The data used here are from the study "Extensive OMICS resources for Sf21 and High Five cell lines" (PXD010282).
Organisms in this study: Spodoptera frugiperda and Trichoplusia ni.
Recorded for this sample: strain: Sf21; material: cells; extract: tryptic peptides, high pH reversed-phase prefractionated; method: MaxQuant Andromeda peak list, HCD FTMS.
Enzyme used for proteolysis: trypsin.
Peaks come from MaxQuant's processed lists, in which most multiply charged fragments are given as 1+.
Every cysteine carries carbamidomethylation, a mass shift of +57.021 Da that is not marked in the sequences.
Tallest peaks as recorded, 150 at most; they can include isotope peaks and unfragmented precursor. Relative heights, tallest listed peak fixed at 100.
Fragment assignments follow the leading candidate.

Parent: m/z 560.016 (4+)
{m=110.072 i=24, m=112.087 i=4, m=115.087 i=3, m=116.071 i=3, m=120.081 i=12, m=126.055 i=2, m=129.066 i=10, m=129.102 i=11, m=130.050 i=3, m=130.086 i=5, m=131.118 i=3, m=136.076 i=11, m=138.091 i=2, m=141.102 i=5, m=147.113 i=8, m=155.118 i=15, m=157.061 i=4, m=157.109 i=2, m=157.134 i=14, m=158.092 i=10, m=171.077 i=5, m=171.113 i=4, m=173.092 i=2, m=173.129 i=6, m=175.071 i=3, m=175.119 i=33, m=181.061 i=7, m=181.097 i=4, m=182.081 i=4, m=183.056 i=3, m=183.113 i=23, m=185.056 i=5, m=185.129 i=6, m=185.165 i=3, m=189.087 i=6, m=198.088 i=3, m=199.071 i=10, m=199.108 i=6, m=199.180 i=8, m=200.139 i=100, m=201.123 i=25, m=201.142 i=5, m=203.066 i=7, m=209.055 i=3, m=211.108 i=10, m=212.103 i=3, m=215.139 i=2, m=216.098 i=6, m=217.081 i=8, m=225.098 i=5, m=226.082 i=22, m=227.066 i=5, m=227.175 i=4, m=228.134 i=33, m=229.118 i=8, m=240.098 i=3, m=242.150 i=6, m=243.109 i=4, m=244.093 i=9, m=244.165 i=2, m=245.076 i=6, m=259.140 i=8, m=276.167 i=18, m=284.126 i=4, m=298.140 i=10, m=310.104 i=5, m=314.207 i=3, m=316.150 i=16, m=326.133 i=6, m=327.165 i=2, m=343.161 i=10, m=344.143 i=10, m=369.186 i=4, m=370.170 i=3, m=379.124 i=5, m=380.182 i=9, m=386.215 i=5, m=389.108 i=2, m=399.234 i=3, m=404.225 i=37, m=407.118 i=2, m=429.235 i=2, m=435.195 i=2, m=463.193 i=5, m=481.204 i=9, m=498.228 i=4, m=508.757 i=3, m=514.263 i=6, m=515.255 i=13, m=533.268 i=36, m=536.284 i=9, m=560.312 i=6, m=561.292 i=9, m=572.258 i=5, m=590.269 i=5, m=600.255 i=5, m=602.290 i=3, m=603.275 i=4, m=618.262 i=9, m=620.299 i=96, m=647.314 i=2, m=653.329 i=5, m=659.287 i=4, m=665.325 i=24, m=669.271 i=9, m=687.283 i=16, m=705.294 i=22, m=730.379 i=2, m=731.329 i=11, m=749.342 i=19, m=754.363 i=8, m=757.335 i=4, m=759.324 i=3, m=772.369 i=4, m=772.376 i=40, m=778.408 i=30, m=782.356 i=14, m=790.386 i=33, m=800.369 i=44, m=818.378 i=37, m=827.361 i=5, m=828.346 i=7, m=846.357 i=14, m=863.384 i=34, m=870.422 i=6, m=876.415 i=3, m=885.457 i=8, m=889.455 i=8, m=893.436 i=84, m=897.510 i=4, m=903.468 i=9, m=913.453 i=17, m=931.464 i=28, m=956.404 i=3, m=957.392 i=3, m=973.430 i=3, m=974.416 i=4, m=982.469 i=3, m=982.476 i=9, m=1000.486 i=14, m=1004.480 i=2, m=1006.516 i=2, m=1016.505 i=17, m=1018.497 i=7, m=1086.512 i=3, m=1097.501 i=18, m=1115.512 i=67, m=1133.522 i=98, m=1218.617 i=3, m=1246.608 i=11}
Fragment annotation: 175.119 is y1; 276.167 is y2; 404.225 is y3; 533.268 is y4; 620.299 is y5; 749.342 is y6; 863.384 is y7; 245.076 is b2; 344.143 is b3; 481.204 is b4; 618.262 is b5; 705.294 is b6; 818.378 is b7; 931.464 is b8; 1018.497 is b9; 1133.522 is b10; 1246.608 is b11; 157.109 is y1-H2O; 158.092 is y1-NH3; 259.140 is y2-NH3; 386.215 is y3-H2O; 515.255 is y4-H2O; 602.290 is y5-H2O; 603.275 is y5-NH3; 731.329 is y6-H2O; 846.357 is y7-NH3; 973.430 is y8-H2O; 974.416 is y8-NH3; 1086.512 is y9-H2O; 227.066 is b2-H2O; 326.133 is b3-H2O; 463.193 is b4-H2O; 600.255 is b5-H2O; 687.283 is b6-H2O; 800.369 is b7-H2O; 913.453 is b8-H2O; 1000.486 is b9-H2O; 1115.512 is b10-H2O; 217.081 is a2; 316.150 is a3; 590.269 is a5; 790.386 is a7; 903.468 is a8; 1218.617 is a11; 173.129 is int. SI-CO; 175.071 is int. SD-CO; 183.113 is int. SI-H2O; 185.056 is int. SD-H2O; 199.180 is int. II-CO; 201.123 is int. SI; 203.066 is int. SD; 216.098 is int. NE-CO; 225.098 is int. HS; 226.082 is int. NE-H2O; 227.175 is int. II; 229.118 is int. DL; 242.150 is int. LQ; 243.109 is int. QN; 244.093 is int. NE; 314.207 is int. SII; 429.235 is int. IISD; 110.072 is imm. H; 112.087 is imm. R-NH3
Proposed peptide: EDVHHSIISDLQNESEQTR [99%]
Formula: C91H145N29O37 | Share of listed intensity explained: 57% | Bonds covered: 17 of 18 | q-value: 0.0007 | Order taken from the database: E1-D2